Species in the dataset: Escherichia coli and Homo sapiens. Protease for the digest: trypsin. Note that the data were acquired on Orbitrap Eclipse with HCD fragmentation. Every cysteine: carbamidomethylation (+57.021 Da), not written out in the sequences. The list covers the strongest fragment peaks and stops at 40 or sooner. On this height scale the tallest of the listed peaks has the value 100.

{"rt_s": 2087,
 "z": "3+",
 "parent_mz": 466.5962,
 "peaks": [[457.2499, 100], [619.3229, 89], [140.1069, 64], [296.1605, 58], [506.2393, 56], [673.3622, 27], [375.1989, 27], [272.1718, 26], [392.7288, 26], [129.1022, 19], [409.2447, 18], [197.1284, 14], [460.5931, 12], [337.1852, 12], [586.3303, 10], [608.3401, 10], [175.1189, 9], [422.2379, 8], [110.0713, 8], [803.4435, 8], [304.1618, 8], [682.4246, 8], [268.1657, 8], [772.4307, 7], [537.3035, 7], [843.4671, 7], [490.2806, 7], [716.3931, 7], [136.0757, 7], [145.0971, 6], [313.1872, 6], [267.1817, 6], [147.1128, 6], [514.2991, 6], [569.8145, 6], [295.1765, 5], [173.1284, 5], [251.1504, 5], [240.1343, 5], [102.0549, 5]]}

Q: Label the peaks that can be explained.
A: 175.1189 -> y1, 272.1718 -> y2, 586.3303 -> y5, 673.3622 -> y6, 337.1852 -> y6++, 772.4307 -> y7, 843.4671 -> y8, 422.2379 -> y8++, 514.2991 -> y9++, 569.8145 -> y10-H2O++, 537.3035 -> b4-H2O, 608.3401 -> b5-H2O, 490.2806 -> b9-H2O++, 460.5931 -> precursor-H2O+++, 102.0549 -> imm. E

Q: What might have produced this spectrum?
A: {"QLEK(+56.03)AVSGKEPR": "90%"}

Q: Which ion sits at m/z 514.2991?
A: m/z 514.2991: y9++, the last 9 residues (KAVSGKEPR), charge 2+.